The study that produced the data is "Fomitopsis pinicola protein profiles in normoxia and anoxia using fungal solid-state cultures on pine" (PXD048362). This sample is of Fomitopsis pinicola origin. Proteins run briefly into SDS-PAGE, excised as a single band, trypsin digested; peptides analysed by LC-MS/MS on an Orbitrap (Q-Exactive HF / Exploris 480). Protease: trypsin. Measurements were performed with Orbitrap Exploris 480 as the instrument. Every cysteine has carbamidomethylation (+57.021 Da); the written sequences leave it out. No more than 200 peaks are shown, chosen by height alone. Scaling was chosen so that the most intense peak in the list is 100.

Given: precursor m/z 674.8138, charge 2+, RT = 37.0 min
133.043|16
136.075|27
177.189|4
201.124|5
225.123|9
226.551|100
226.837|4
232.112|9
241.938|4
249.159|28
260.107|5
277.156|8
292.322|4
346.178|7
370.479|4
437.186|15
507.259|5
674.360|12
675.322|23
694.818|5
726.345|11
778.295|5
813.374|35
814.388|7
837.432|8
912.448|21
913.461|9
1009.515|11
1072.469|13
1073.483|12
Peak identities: y7 = 726.345, y8 = 813.374, y9 = 912.448, y10 = 1072.469, b2 = 277.156, b3 = 437.186, a2 = 249.159, internal CV-CO = 232.112, internal CV = 260.107, immonium C(cam) = 133.043, immonium Y = 136.075
Likeliest peptide: YLCVSGSNSSFK, probability 0.90
Monoisotopic mass: 1347.6129 Da
Error: +0.1 ppm
Explained intensity: 44%
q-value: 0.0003
Measured neutral mass: 1347.613 Da
Order taken from the database: Y1-L2, G6-K12